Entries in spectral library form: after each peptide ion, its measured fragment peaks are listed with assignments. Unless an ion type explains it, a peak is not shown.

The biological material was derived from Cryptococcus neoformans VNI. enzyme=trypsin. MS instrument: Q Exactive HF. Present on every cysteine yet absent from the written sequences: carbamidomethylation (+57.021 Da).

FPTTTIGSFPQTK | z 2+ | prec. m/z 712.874
70.066|679 [immonium P]  74.061|155 [immonium T]  120.081|549 [immonium F]  129.102|167 [y1-H2O]  130.086|102 [y1-NH3]  147.113|241 [y1]  199.107|188 [internal PT]  217.133|718 [a2]  226.118|139 [internal PQ]  245.128|732 [b2]
248.161|325 [y2]  318.180|164 [a3]  346.175|453 [b3]  419.227|231 [a4]  429.212|249 [b4-H2O]  447.223|175 [b4]  455.260|93 [y4-H2O]  473.271|999 [y4]  530.260|198 [b5-H2O]  548.272|195 [b5]
620.340|124 [y5]  639.342|303 [y12²⁺]  643.345|138 [b6-H2O]  661.353|175 [b6]  703.868|224 [precursor-H2O²⁺]  707.372|127 [y6]  764.392|718 [y7]  877.477|118 [y8]
Est. probability: 0.99

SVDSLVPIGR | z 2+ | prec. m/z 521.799
60.045|22 [a1]  70.066|30 [immonium P]  72.081|149 [immonium V]  86.097|111 [immonium L/I]  159.113|999 [a2]  175.119|29 [y1]  187.108|520 [b2]  201.123|34 [internal SL]  203.066|41 [internal DS]  232.140|29 [y2]
284.124|18 [b3-H2O]  298.139|65 [internal DSL-H2O]  302.134|147 [b3]  316.150|54 [internal DSL]  371.156|100 [b4-H2O]  389.166|80 [b4]  415.218|41 [internal VDSL]  425.248|23 [y4-NH3]  442.277|848 [y4]  474.255|51 [a5]
484.240|140 [b5-H2O]  502.250|77 [b5]  541.345|386 [y5]  583.309|33 [b6-H2O]  601.319|18 [b6]  654.429|90 [y6]  741.461|95 [y7]  856.487|169 [y8]
Est. probability: 0.99